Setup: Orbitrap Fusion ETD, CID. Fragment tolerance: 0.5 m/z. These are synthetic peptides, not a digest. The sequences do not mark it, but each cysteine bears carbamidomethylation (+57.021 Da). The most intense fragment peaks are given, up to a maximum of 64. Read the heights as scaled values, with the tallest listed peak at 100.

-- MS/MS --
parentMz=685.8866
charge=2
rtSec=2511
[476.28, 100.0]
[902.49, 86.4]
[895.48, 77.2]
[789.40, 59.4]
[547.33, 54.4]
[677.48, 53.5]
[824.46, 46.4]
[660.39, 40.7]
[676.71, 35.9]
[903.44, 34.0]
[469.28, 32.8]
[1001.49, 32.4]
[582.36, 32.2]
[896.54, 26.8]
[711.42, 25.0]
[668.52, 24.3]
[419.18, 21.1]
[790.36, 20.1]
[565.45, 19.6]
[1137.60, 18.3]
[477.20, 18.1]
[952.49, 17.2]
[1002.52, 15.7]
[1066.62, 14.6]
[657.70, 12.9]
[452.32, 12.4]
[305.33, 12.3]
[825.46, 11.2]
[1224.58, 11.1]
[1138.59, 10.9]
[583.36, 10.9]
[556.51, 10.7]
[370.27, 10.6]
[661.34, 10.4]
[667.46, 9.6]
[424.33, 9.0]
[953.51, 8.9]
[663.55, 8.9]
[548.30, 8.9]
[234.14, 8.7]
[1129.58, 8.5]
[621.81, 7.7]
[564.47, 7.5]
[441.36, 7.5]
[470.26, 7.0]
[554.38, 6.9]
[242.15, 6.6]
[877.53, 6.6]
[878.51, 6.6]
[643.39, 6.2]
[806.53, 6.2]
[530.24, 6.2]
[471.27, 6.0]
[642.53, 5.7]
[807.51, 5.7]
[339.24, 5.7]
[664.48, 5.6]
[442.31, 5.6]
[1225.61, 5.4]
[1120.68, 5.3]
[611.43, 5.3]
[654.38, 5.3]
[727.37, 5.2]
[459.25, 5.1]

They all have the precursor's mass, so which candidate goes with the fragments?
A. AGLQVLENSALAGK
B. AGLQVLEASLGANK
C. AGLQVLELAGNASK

The answer is AGLQVLELAGNASK, option C. How many b and y ions does each candidate match? 15 for A, 13 for B and 23 for C.

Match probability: 0.99
Annotated peaks: 234.14 [y2], 242.15 [b3], 305.33 [y3], 370.27 [b4], 419.18 [y4], 441.36 [a5], 452.32 [b5-NH3], 459.25 [y5-NH3], 469.28 [b5], 470.26 [b5 isotope], 476.28 [y5], 477.20 [y5 isotope], 530.24 [y6-NH3], 547.33 [y6], 548.30 [y6 isotope], 554.38 [a6], 556.51 [y11-H2O^2+], 564.47 [b6-H2O], 565.45 [y11^2+ or b6-NH3], 582.36 [b6], 583.36 [b6 isotope], 621.81 [y12^2+], 643.39 [y7-NH3], 660.39 [y7], 661.34 [y7 isotope], 676.71 [p-H2O^2+], 711.42 [b7], 789.40 [y8], 790.36 [y8 isotope], 806.53 [b8-H2O], 824.46 [b8], 825.46 [b8 isotope], 877.53 [b9-H2O], 895.48 [b9], 896.54 [b9 isotope], 902.49 [y9], 903.44 [y9 isotope], 952.49 [b10], 953.51 [b10 isotope], 1001.49 [y10], 1002.52 [y10 isotope], 1066.62 [b11], 1120.68 [b12-NH3], 1129.58 [y11], 1137.60 [b12], 1138.59 [b12 isotope], 1224.58 [b13]